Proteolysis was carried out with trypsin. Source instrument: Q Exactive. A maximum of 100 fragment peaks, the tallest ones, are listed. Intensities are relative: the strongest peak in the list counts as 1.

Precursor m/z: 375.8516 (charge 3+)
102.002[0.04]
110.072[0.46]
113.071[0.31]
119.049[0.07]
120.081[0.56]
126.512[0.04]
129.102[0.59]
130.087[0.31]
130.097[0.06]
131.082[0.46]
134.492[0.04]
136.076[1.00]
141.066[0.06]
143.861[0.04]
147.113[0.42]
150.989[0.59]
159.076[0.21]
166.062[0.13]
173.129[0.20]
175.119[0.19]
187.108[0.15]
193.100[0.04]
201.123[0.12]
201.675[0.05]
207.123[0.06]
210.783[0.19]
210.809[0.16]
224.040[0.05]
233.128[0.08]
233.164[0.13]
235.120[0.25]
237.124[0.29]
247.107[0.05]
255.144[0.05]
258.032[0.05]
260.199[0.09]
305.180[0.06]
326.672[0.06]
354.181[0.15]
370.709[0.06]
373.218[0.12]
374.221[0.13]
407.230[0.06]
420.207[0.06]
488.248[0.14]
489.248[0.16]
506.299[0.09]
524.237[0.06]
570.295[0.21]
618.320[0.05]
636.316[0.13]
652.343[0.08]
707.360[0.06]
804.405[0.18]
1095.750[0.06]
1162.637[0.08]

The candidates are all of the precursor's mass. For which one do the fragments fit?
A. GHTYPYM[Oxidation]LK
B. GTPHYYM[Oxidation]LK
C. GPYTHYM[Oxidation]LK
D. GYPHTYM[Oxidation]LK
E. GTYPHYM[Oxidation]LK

Answer: E

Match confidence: 99%
Annotation:
110.072 immonium H
129.102 y1-H2O
130.087 y1-NH3
131.082 a2
136.076 immonium Y
141.066 b2-H2O
147.113 y1
159.076 b2
260.199 y2
354.181 y5++
407.230 y3
506.299 y4-CH4SO
570.295 y4
707.360 y5
804.405 y6